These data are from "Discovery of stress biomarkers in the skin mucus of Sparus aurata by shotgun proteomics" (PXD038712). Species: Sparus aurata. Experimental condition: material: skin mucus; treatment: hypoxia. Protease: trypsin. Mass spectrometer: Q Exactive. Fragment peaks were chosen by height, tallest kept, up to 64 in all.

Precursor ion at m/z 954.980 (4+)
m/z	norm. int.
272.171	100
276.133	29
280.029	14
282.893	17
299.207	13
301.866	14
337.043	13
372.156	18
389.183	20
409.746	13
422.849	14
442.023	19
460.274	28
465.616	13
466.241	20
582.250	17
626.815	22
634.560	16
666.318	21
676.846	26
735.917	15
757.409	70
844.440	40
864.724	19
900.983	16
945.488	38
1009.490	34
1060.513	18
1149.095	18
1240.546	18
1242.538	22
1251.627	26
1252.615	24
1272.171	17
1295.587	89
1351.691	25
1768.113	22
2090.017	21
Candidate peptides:
  ILSHEGGVTDIEVLQAALLHDTVEDTDTSPAELEAK, probability 0.60
Precursor neutral mass: 3815.891 Da
Explained peaks:
460.274: y4
757.409: y7
844.440: y8
945.488: y9
1009.490: b10
1060.513: y10
1251.627: b12